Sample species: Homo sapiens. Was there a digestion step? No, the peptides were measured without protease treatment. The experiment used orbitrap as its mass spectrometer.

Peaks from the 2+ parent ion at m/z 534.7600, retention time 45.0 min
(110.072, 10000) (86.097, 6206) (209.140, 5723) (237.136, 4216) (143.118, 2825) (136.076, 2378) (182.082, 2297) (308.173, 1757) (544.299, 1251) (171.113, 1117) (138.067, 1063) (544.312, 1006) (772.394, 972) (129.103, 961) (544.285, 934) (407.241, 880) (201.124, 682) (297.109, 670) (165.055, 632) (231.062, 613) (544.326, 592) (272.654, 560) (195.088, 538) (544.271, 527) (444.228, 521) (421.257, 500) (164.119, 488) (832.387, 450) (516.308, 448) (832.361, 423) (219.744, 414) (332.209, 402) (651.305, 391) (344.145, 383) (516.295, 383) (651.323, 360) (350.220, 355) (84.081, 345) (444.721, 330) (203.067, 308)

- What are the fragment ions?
  182.082,y1
297.109,y2
832.387,y7
237.136,b2
350.220,b3
407.241,b4
544.299,b5
272.654,b5^2
444.228,b8^2
332.209,b3-18
209.140,a2
516.308,a5
143.118,IG-28 internal
171.113,IG internal
195.088,GH internal
203.067,DD-28 internal
231.062,DD internal
308.173,IGH internal
344.145,IDD internal
421.257,IGHI internal
86.097,L/I immonium
110.072,H immonium
136.076,Y immonium

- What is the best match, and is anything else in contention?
  HVIGHIDDY, confident

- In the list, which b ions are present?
  b2, b3, b4, b5 and b8.